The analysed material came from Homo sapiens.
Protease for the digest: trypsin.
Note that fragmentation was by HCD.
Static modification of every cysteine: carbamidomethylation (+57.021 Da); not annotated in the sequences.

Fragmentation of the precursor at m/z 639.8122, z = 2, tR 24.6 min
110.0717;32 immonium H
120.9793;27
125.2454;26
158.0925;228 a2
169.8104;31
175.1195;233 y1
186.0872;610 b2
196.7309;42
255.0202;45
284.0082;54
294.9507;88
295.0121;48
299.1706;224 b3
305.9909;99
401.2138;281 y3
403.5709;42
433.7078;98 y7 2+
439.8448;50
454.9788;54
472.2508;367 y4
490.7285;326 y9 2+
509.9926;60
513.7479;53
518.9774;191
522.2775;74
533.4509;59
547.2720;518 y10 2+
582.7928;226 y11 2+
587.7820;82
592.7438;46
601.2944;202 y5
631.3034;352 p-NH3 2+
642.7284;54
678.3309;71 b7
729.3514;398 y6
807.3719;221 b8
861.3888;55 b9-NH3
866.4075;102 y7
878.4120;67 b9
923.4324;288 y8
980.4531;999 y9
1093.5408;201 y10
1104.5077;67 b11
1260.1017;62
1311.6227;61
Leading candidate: NALGGHQEAPER
Assignment confidence: 0.99
Also possible: n/a
Theoretical neutral mass: 1277.6113 Da; Precursor error: -1.1 ppm; Intensity explained: 82%; Bonds covered: 10 of 11; Organism: Homo sapiens; Order not shown by the fragments: P10-E11